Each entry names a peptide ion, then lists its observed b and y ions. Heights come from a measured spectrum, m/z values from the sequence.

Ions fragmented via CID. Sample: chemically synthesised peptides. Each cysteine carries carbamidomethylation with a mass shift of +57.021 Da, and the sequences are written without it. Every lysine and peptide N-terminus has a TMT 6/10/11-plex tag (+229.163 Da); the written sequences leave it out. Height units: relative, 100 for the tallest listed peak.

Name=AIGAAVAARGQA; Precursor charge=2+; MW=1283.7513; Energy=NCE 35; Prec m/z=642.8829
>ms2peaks
287.159 ... 11 "y6++"; 301.207 ... 65 "b1"; 336.693 ... 2 "y7++"; 372.212 ... 5 "y8++"; 407.730 ... 4 "y9++"; 414.291 ... 44 "b2";
431.236 ... 8 "y4"; 436.241 ... 5 "y10++"; 471.313 ... 21 "b3"; 492.783 ... 5 "y11++"; 502.273 ... 13 "y5"; 505.819 ... 86 "b9++";
534.330 ... 19 "b10++"; 542.350 ... 50 "b4"; 573.310 ... 35 "y6"; 598.359 ... 67 "b11++"; 613.387 ... 75 "b5"; 672.379 ... 15 "y7";
712.456 ... 51 "b6"; 743.416 ... 23 "y8"; 783.493 ... 32 "b7"; 814.453 ... 20 "y9"; 854.530 ... 35 "b8"; 871.474 ... 100 "y10";
984.559 ... 62 "y11"; 1010.631 ... 1 "b9"; 1067.652 ... 2 "b10"

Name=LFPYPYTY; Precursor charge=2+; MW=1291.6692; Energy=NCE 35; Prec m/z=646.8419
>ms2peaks
283.129 ... 16 "y2"; 343.254 ... 3 "b1"; 446.192 ... 1 "y3"; 490.323 ... 19 "b2"; 543.245 ... 78 "y4"; 587.375 ... 7 "b3";
750.439 ... 100 "b4"; 803.361 ... 14 "y6"; 950.429 ... 1 "y7"; 1010.555 ... 35 "b6"; 1111.603 ... 9 "b7"

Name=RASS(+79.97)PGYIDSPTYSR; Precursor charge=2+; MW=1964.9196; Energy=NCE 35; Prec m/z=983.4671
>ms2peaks
386.271 ... 5 "b1"; 425.214 ... 2 "y3"; 457.308 ... 2 "b2"; 514.742 ... 3 "b7++"; 526.262 ... 6 "y4"; 544.340 ... 5 "b3";
551.264 ... 1 "y9++"; 571.284 ... 2 "b8++"; 579.775 ... 2 "y10++"; 623.315 ... 12 "y5"; 628.797 ... 1 "b9++"; 672.313 ... 1 "b10++";
710.347 ... 100 "y6"; 711.339 ... 29 "b4"; 720.840 ... 3 "b11++"; 755.317 ... 2 "y13++"; 771.364 ... 3 "b12++"; 790.835 ... 9 "y14++";
808.392 ... 4 "b5"; 825.374 ... 10 "y7"; 852.895 ... 6 "b13++"; 865.413 ... 5 "b6"; 896.411 ... 8 "b14++"; 938.458 ... 18 "y8";
1028.476 ... 7 "b7"; 1101.521 ... 5 "y9"; 1141.560 ... 7 "b8"; 1158.543 ... 28 "y10"; 1255.595 ... 57 "y11"; 1256.587 ... 88 "b9";
1343.619 ... 3 "b10"; 1422.594 ... 2 "y12"; 1440.672 ... 2 "b11"; 1580.663 ... 2 "y14"; 1791.815 ... 4 "b14"

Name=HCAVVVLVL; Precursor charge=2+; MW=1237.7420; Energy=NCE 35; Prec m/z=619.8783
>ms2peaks
231.170 ... 1 "y2"; 344.254 ... 1 "y3"; 398.720 ... 4 "b5++"; 448.255 ... 32 "b6++"; 504.797 ... 100 "b7++"; 542.391 ... 1 "y5";
554.331 ... 77 "b8++"; 598.297 ... 4 "b3"; 697.365 ... 1 "b4"; 796.434 ... 3 "b5"; 895.502 ... 5 "b6"; 1008.586 ... 3 "b7"

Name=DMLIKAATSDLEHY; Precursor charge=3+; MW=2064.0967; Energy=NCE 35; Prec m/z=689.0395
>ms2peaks
319.140 ... 7 "y2"; 345.197 ... 2 "b1"; 448.183 ... 1 "y3"; 530.335 ... 6 "b5++"; 561.267 ... 4 "y4"; 565.854 ... 5 "b6++";
589.322 ... 2 "b3"; 601.373 ... 4 "b7++"; 651.896 ... 3 "b8++"; 695.412 ... 1 "b9++"; 702.406 ... 1 "b4"; 752.926 ... 51 "b10++";
795.440 ... 2 "y12++"; 809.468 ... 21 "b11++"; 860.961 ... 3 "y13++"; 873.989 ... 100 "b12++"; 942.519 ... 1 "b13++"; 1059.664 ... 1 "b5"

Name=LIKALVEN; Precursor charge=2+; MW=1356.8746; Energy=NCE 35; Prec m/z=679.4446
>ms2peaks
343.254 ... 9 "b1"; 442.820 ... 17 "b4++"; 456.338 ... 6 "b2"; 499.362 ... 39 "b5++"; 508.321 ... 2 "y7++"; 548.897 ... 41 "b6++";
613.418 ... 100 "b7++"; 813.596 ... 3 "b3"; 884.633 ... 3 "b4"; 902.551 ... 6 "y6"; 997.717 ... 4 "b5"; 1015.635 ... 7 "y7";
1096.786 ... 3 "b6"

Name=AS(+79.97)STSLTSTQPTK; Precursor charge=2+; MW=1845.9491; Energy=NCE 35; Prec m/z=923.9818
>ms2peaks
301.207 ... 5 "b1"; 376.276 ... 18 "y1"; 468.206 ... 8 "b2"; 477.323 ... 4 "y2"; 555.238 ... 1 "b3"; 574.376 ... 100 "y3";
656.285 ... 2 "b4"; 702.435 ... 14 "y4"; 803.482 ... 16 "y5"; 890.514 ... 34 "y6"; 957.449 ... 2 "b7"; 991.562 ... 35 "y7";
1104.646 ... 18 "y8"; 1145.529 ... 2 "b9"; 1191.678 ... 21 "y9"; 1273.587 ... 19 "b10"; 1292.726 ... 10 "y10"; 1379.758 ... 30 "y11";
1471.688 ... 2 "b12"; 1546.756 ... 3 "y12"

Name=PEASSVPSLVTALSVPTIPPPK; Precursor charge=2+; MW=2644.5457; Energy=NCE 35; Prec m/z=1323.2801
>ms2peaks
376.276 ... 2 "y1"; 456.266 ... 1 "b2"; 473.328 ... 14 "y2"; 527.303 ... 1 "b3"; 570.381 ... 11 "y3"; 614.335 ... 2 "b4";
667.434 ... 100 "y4"; 701.367 ... 6 "b5"; 780.518 ... 2 "y5"; 800.435 ... 21 "b6"; 978.619 ... 39 "y7"; 984.520 ... 2 "b8";
1077.687 ... 3 "y8"; 1097.604 ... 4 "b9"; 1164.719 ... 3 "y9"; 1196.672 ... 9 "b10"; 1277.803 ... 3 "y10"; 1297.720 ... 2 "b11";
1368.757 ... 5 "b12"; 1449.888 ... 2 "y12"; 1481.841 ... 12 "b13"; 1568.873 ... 8 "b14"; 1667.942 ... 16 "b15"; 1846.125 ... 4 "y16";
1866.042 ... 3 "b17"; 1979.126 ... 29 "b18"

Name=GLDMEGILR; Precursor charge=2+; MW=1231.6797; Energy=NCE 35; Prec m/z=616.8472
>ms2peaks
175.119 ... 3 "y1"; 229.658 ... 2 "y4++"; 287.192 ... 6 "b1"; 288.203 ... 3 "y2"; 359.699 ... 1 "y6++"; 400.276 ... 8 "b2";
401.287 ... 2 "y3"; 417.213 ... 5 "y7++"; 458.309 ... 50 "y4"; 473.755 ... 3 "y8++"; 515.303 ... 100 "b3"; 587.351 ... 8 "y5";
646.343 ... 10 "b4"; 718.392 ... 95 "y6"; 775.386 ... 37 "b5"; 832.407 ... 35 "b6"; 833.419 ... 22 "y7"; 945.491 ... 37 "b7";
946.503 ... 20 "y8"; 1058.575 ... 21 "b8"

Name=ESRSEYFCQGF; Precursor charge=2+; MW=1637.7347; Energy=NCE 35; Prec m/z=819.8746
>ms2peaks
351.166 ... 4 "y3"; 359.213 ... 13 "b1"; 409.714 ... 6 "b5++"; 446.245 ... 5 "b2"; 491.246 ... 9 "b6++"; 511.197 ... 7 "y4";
564.780 ... 10 "b7++"; 597.256 ... 2 "y9++"; 602.346 ... 12 "b3"; 640.772 ... 2 "y10++"; 644.795 ... 28 "b8++"; 658.265 ... 7 "y5";
689.378 ... 16 "b4"; 708.824 ... 100 "b9++"; 737.335 ... 47 "b10++"; 950.371 ... 10 "y7"; 981.484 ... 20 "b6"; 1037.403 ... 2 "y8";
1128.552 ... 23 "b7"; 1193.504 ... 3 "y9"; 1280.536 ... 17 "y10"; 1288.583 ... 3 "b8"; 1473.663 ... 2 "b10"